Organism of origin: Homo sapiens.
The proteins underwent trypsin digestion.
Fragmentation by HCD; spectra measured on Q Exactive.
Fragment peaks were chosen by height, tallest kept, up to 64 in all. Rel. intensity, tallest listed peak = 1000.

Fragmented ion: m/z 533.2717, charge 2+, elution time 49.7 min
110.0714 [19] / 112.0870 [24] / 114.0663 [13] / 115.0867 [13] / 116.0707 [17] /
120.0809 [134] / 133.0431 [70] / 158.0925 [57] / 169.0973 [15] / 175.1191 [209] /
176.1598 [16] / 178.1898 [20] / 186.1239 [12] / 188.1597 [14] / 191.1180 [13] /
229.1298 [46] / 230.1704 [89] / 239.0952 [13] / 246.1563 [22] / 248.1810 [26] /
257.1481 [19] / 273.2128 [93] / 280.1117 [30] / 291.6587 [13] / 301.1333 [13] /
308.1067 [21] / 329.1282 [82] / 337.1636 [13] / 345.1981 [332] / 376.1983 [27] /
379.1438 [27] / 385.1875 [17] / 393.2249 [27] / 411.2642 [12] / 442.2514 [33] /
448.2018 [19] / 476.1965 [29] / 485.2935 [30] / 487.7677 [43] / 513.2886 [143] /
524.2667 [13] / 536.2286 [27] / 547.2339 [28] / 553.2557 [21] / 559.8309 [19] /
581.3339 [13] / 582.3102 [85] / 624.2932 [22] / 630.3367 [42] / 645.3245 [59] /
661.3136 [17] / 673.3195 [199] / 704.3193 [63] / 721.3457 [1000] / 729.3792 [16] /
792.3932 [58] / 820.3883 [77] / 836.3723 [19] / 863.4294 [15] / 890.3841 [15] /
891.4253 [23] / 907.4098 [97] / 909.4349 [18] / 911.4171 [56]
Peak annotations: 175.1191 is y1 +R, 246.1563 is y2 +A, 393.2249 is y3 +F, 553.2557 is y4 +C(cam), 624.2932 is y5 +A, 721.3457 is y6 +P, 345.1981 is b1 +(tmt)-D, 442.2514 is b2 +P, 513.2886 is b3 +A, 673.3195 is b4 +C(cam), 820.3883 is b5 +F, 891.4253 is b6 +A, 158.0925 is y1-NH3, 229.1298 is y2-NH3, 376.1983 is y3-NH3, 536.2286 is y4-NH3, 704.3193 is y6-NH3, 485.2935 is a3, 645.3245 is a4, 792.3932 is a5, 863.4294 is a6, 524.2667 is prec-H2O^2, 169.0973 is int. PA, 280.1117 is int. C(cam)F-CO, 308.1067 is int. C(cam)F, 329.1282 is int. PAC(cam), 379.1438 is int. AC(cam)F, 476.1965 is int. PAC(cam)F, 547.2339 is int. PAC(cam)FA, 112.0870 is R-NH3 immonium, 120.0809 is F immonium, 133.0431 is C(cam) immonium, 230.1704 is tag ion
Sequence: (tmt)-DPAC(cam)FAR
Certainty: very high
Modified residues: a TMT 6/10/11-plex tag on the N-terminus and carbamidomethylation on C4
Calculated mass: 1064.5276 Da
Explained intensity: 79%
Bonds covered: 6 of 6
From protein: Somatomedin-B and thrombospondin type-1 domain-containing protein (SBSPON, Q8IVN8)
Position in protein: 33-39
Taxon: Homo sapiens
Measured neutral mass: 1064.529 Da
Residues the ladder does not order: none